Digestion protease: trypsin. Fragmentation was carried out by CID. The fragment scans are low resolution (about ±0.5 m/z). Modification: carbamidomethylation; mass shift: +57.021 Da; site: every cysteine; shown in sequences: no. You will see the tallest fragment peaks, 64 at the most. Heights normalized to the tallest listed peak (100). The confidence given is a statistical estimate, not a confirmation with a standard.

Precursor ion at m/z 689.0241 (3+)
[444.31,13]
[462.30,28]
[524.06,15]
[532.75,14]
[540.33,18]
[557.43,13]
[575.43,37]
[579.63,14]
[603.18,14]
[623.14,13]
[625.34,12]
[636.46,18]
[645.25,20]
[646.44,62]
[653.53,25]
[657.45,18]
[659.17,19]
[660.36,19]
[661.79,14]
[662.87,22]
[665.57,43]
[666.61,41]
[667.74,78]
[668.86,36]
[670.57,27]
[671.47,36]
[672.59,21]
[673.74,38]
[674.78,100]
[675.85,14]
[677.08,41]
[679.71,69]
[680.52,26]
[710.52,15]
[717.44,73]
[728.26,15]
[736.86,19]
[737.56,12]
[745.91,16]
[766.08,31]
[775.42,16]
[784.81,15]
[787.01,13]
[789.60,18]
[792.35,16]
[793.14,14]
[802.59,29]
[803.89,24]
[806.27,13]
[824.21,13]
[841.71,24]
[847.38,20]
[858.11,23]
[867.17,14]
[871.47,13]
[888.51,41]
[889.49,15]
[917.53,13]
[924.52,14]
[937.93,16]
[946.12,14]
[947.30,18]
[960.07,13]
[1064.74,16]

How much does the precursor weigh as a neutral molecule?
Neutral mass: 2064.050 Da; formula: (m/z − 1.00728) × 3.

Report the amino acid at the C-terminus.
Lysine, i.e. K.

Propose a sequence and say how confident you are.
TYRANTVEELK[+43.0058]AALEDAK - very likely

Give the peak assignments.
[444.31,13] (unassigned)
[462.30,28] (y4)
[524.06,15] (unassigned)
[532.75,14] (b9^2)
[540.33,18] (unassigned)
[557.43,13] (unassigned)
[575.43,37] (y5)
[579.63,14] (unassigned)
[603.18,14] (unassigned)
[623.14,13] (unassigned)
[625.34,12] (unassigned)
[636.46,18] (unassigned)
[645.25,20] (unassigned)
[646.44,62] (y6)
[653.53,25] (unassigned)
[657.45,18] (unassigned)
[659.17,19] (unassigned)
[660.36,19] (unassigned)
[661.79,14] (unassigned)
[662.87,22] (unassigned)
[665.57,43] (unassigned)
[666.61,41] (unassigned)
[667.74,78] (unassigned)
[668.86,36] (unassigned)
[670.57,27] (unassigned)
[671.47,36] (unassigned)
[672.59,21] (unassigned)
[673.74,38] (unassigned)
[674.78,100] (b11^2)
[675.85,14] (unassigned)
[677.08,41] (unassigned)
[679.71,69] (y12^2)
[680.52,26] (unassigned)
[710.52,15] (b12^2)
[717.44,73] (y7)
[728.26,15] (unassigned)
[736.86,19] (unassigned)
[737.56,12] (unassigned)
[745.91,16] (b13^2)
[766.08,31] (unassigned)
[775.42,16] (unassigned)
[784.81,15] (unassigned)
[787.01,13] (unassigned)
[789.60,18] (unassigned)
[792.35,16] (unassigned)
[793.14,14] (unassigned)
[802.59,29] (b14^2)
[803.89,24] (unassigned)
[806.27,13] (unassigned)
[824.21,13] (unassigned)
[841.71,24] (unassigned)
[847.38,20] (unassigned)
[858.11,23] (unassigned)
[867.17,14] (b15^2)
[871.47,13] (unassigned)
[888.51,41] (y8)
[889.49,15] (y8 13C)
[917.53,13] (b8-H2O)
[924.52,14] (b16^2)
[937.93,16] (unassigned)
[946.12,14] (unassigned)
[947.30,18] (unassigned)
[960.07,13] (b17^2)
[1064.74,16] (unassigned)

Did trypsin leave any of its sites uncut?
Uncut after R3; total 1.

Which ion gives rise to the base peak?
The m/z 674.78 peak is b11^2, meaning the first 11 residues (TYRANTVEELK), charge 2+.

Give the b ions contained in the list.
b9, b11, b12, b13, b14, b15, b16 and b17.

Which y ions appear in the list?
y4, y5, y6, y7, y8 and y12.